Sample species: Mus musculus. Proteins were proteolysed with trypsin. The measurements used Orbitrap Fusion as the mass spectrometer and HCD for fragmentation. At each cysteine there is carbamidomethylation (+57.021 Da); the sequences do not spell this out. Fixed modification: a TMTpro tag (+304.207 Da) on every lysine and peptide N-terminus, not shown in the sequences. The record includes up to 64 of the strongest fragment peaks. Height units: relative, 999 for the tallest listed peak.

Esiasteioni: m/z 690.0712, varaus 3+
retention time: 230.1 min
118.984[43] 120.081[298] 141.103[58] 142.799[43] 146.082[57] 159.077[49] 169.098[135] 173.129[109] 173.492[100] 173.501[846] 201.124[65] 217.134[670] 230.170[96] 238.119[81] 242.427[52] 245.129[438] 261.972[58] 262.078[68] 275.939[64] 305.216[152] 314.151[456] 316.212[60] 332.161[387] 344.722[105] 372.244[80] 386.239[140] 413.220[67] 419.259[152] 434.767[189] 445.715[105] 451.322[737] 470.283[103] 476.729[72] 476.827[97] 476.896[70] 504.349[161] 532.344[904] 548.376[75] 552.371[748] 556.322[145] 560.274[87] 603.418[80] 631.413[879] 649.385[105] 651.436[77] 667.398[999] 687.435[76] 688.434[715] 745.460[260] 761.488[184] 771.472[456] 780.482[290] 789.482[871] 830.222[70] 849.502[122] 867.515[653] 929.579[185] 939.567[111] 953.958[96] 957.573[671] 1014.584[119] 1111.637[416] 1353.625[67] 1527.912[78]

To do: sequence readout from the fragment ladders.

Precursor: m/z 690.0712; charge: 3+; neutral mass: 2067.192 Da.

y series, read from the C-terminus, beginning at water plus a proton (19.018):
y1 451.322: +432.304 = K(+304.21)
y2 552.371: +101.049 = T
y3 667.398: +115.027 = D
y4 780.482: +113.084 = L/I
y5 867.515: +87.033 = S
y6 1014.584: +147.069 = F
y7 1111.637: +97.053 = P
Gap from the last y ion to MH+: 956.56 = unidentified residues

b series (read from the N-terminus; start 1.007, a proton):
b ion 419.259: +418.252 = tentatively N, or G + G, after taking off the terminal +304.21
b ion 532.344: +113.085 = L/I
b ion 631.413: +99.069 = V
b ion 688.434: +57.021 = G
b ion 789.482: +101.048 = T
b ion 957.573: +168.091 = perhaps A + P (order unknown)

From these steps alone: {418.252}LVGT{168.091}PFSLDTK. L = Leu or Ile.

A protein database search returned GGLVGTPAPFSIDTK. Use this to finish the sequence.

Gap 418.252 -> [TMTpro]-GG (418.250)
Gap 168.091 -> PA (168.090)
Its calculated mass is 2067.186 Da, and the precursor gives 2067.192.

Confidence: almost certain
Ion assignments: imm. F 120.08, internal PA-CO 141.10, internal GT 159.08, internal PA 169.10, internal SI-CO 173.13, internal SI 201.12, internal PF-CO 217.13, internal PF 245.13, intact tag 305.22, internal PFS-H2O 314.15, internal PFS 332.16, internal PAPF 413.22, b2 419.26, y1 451.32, a3 504.35, b3 532.34, y2 552.37, y7++ 556.32, internal PFSID 560.27, a4 603.42, b4 631.41, y3-H2O 649.39, y3 667.40, b5 688.43, a6 761.49, b6-H2O 771.47, y4 780.48, b6 789.48, y5-H2O 849.50, y5 867.52, a8 929.58, b8-H2O 939.57, b8 957.57, y6 1014.58, y7 1111.64